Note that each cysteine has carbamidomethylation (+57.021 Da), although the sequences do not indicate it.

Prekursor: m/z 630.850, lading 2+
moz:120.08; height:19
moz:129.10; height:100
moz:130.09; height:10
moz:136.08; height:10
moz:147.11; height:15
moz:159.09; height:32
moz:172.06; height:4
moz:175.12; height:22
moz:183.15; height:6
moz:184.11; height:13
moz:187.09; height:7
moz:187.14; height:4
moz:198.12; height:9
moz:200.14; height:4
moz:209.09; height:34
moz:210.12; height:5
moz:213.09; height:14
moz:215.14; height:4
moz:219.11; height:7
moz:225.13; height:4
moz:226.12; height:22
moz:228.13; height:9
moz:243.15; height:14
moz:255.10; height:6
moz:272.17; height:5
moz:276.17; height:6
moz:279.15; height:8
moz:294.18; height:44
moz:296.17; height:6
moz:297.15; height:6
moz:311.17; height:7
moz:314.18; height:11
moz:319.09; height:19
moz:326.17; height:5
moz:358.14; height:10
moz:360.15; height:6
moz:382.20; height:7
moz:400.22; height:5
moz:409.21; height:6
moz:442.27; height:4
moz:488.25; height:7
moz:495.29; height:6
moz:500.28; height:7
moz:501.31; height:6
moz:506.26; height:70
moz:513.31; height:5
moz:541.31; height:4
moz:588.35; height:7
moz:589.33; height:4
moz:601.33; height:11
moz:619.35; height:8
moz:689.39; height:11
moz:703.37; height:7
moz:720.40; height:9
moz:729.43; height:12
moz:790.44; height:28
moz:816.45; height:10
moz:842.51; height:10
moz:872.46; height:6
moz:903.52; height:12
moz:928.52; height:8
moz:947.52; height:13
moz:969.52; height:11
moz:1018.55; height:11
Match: NKAGGITLPDFK, probability 0.99
Mods: none
Explained intensity: 53%
Bonds covered: 8 of 11
Observed mass: 1259.685 Da
Peaks accounted for:
120.08: imm. F
129.10: y1-H2O
130.09: y1-NH3
147.11: y1
225.13: b2-H2O
226.12: b2-NH3
228.13: internal GGI
243.15: b2
276.17: y2-H2O
294.18: y2
296.17: b3-H2O
297.15: b3-NH3
314.18: b3
326.17: internal LPD
360.15: internal PDF
409.21: y3
488.25: y4-H2O
506.26: y4
541.31: b6
601.33: y5-H2O
619.35: y5
703.37: y6-NH3
720.40: y6
816.45: y7-NH3
947.52: y9
1018.55: y10

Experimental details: Experimental condition: run type: standard. Fragmentation by HCD. The sample consists of synthetic peptides.